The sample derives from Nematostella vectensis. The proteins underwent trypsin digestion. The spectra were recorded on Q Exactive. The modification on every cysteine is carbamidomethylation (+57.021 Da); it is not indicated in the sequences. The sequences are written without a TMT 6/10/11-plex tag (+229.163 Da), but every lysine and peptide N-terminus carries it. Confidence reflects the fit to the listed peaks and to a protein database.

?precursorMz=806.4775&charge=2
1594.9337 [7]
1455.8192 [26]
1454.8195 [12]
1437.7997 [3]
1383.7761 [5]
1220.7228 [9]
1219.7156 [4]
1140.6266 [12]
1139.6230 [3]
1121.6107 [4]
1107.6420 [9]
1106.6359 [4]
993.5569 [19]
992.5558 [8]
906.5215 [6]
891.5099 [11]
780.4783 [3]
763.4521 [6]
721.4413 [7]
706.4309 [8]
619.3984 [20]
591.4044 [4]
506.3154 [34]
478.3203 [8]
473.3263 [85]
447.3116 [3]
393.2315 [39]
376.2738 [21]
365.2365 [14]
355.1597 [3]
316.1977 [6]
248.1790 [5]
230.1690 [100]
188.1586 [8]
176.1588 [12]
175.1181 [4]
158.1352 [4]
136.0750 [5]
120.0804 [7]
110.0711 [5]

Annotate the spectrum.
m/z 376.2738: y1
m/z 473.3263: y2
m/z 721.4413: y4
m/z 906.5215: y6
m/z 993.5569: y7
m/z 1106.6359: y8
m/z 1219.7156: y9
m/z 393.2315: b1
m/z 506.3154: b2
m/z 619.3984: b3
m/z 706.4309: b4
m/z 763.4521: b5
m/z 891.5099: b6
m/z 992.5558: b7
m/z 1139.6230: b8
m/z 1121.6107: b8-H2O
m/z 365.2365: a1
m/z 478.3203: a2
m/z 591.4044: a3
m/z 120.0804: F immonium
m/z 136.0750: Y immonium
m/z 230.1690: cleaved tag

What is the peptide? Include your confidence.
YLLSGQTFPK - 99%

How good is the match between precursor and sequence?
Calculation gives m/z 806.4792, hence an error of -2.1 ppm.

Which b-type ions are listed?
b1, b2, b3, b4, b5, b6, b7 and b8.

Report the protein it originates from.
Alkylglycerone-phosphate synthase (NEMVEDRAFT_v1g240794, A7RUJ7), residues 69 to 78.

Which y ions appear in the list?
y1, y2, y4, y6, y7, y8 and y9.